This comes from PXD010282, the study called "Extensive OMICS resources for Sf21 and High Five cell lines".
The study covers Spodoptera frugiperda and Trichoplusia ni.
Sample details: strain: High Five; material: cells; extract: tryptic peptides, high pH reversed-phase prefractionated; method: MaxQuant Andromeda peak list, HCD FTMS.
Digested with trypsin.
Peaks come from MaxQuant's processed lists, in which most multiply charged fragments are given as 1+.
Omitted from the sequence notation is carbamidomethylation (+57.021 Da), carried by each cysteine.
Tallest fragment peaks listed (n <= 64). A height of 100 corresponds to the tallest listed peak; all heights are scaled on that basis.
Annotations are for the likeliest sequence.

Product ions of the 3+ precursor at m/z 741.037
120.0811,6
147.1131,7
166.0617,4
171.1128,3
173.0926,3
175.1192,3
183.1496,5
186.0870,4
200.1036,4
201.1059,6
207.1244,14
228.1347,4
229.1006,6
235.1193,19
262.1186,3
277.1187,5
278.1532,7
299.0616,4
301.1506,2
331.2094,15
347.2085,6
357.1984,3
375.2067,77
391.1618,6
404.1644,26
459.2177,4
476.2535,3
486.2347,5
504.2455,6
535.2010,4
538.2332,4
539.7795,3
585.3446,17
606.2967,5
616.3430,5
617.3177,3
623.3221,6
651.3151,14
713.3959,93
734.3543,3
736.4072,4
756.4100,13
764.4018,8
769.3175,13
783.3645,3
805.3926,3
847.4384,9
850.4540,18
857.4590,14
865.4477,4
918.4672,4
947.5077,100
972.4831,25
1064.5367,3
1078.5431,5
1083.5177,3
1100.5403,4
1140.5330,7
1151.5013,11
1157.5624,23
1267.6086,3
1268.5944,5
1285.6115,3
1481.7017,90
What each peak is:
147.1131	y1
278.1532	y2
585.3446	y5
756.4100	y7
857.4590	y8
972.4831	y9
1100.5403	y10
1157.5624	y11
1285.6115	y12
171.1128	b2
228.1347	b3
375.2067	b4
504.2455	b5
651.3151	b6
764.4018	b7
865.4477	b8
1064.5367	b10
357.1984	y3-H2O
1083.5177	y10-NH3
1140.5330	y11-NH3
1267.6086	y12-H2O
1268.5944	y12-NH3
486.2347	b5-H2O
847.4384	b8-H2O
918.4672	b9-H2O
347.2085	a4
476.2535	a5
623.3221	a6
736.4072	a7
262.1186	internal GGF
301.1506	internal TAQ
391.1618	internal GGFE
120.0811	immonium F
Top hit: LGGFEFLTAQGQDTGNPIPMK, secure, 99%
Formula: C99H153N25O31S | Monoisotopic mass: 2220.0885 Da | Intensity explained: 39% | Cleavages seen: 16 of 20 | Source protein: N-terminal kinase-like protein (LOC113498919, A0A7E5W421) | Residues: 158-178 | Organism: Trichoplusia ni | Neutral mass: 2220.089 Da | Order not shown by the fragments: L1-G2, G15-N16, P17-P19